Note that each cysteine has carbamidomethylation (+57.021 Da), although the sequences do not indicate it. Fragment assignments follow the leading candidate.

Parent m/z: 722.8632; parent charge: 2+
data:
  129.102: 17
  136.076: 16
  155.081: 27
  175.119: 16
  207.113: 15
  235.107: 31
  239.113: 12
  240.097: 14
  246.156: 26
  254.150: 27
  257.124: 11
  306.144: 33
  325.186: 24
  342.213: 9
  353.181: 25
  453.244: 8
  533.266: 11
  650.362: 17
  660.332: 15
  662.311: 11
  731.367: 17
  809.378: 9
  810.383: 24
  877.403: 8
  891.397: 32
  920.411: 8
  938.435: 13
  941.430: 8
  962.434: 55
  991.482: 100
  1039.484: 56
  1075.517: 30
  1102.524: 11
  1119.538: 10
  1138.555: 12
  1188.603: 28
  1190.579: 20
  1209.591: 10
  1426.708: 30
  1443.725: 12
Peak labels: 175.119 (y1), 660.332 (y6), 731.367 (y7), 891.397 (y8), 962.434 (y9), 1075.517 (y10), 1188.603 (y11), 257.124 (b2), 239.113 (b2-H2O), 240.097 (b2-NH3), 353.181 (b3-NH3), 342.213 (a3)
Assignment: QQLLACAGVEAER (99%)
Mods: only the fixed ones | Molecular formula: C59H101N19O21S | Theoretical neutral mass: 1443.7140 Da | Cleavages seen: 7 of 12 | Order taken from the database: G8-E12

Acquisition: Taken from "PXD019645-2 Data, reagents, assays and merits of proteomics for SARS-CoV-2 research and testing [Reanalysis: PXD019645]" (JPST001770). Proteins were cut into peptides with trypsin. What were the spectra measured on? Orbitrap Fusion Lumos.